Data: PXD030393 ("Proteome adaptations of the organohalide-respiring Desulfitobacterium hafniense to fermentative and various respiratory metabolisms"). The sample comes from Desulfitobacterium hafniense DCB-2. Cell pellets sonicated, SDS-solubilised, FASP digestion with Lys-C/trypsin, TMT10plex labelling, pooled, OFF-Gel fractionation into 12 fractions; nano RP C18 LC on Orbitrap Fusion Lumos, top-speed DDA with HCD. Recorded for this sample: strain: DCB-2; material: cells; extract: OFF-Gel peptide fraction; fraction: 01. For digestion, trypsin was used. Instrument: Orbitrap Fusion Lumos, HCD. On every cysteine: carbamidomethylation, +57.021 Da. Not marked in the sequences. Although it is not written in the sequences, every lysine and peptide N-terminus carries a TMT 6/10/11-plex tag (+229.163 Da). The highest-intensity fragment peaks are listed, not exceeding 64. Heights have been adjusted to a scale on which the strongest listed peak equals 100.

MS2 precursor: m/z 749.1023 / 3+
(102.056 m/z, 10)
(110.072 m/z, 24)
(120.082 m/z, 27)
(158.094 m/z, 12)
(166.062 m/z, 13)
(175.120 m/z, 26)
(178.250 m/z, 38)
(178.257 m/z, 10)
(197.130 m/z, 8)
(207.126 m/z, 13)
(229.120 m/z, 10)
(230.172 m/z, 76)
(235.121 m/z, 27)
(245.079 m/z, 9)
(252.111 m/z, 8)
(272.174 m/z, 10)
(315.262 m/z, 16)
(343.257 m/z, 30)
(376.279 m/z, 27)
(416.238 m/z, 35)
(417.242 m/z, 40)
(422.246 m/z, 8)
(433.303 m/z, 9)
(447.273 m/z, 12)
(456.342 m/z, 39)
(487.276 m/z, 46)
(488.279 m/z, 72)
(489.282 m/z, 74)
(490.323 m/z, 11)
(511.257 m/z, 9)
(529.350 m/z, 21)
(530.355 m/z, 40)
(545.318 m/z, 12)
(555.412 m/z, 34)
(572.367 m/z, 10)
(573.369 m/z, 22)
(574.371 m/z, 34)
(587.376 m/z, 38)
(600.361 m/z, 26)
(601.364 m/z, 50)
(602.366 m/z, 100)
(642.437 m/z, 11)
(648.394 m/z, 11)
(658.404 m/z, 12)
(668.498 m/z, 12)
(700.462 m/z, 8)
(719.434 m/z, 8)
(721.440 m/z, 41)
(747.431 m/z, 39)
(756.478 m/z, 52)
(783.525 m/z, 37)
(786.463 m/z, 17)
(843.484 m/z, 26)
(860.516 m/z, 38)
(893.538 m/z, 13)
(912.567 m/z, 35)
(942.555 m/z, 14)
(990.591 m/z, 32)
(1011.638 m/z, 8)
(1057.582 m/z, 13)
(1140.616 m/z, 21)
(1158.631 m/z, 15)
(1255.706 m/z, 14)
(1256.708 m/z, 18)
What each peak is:
  175.120 y1 +R
  529.350 y5
  642.437 y6 +L
  756.478 y7 +N
  893.538 y8 +H
  447.273 y8++
  990.591 y9 +P
  343.257 b1 +I
  456.342 b2 +L
  555.412 b3 +V
  668.498 b4 +L
  783.525 b5 +D
  912.567 b6 +E
  1011.638 b7 +V
  1255.706 b9 +ED
  158.094 y1-NH3
  315.262 a1
  102.056 imm(E)
  110.072 imm(H)
  230.172 intact tag
  1256.708 b9 iso1
First choice: ILVLDEVEDPHNLGALIR, probability 99%
Mods: only the fixed ones | Molecular formula: C98[13C]4H170N25[15N]O30 | Monoisotopic mass: 2244.2681 Da | Precursor error: +7.6 ppm | Bond coverage: 13 of 17 | Protein: RNA methyltransferase, TrmH family, group 3 (Dhaf_0401, B8G1U5) | Species: Desulfitobacterium hafniense | Specificity: one end was not made by the enzyme | Stretches of unproven order: E8-D9, G14-I17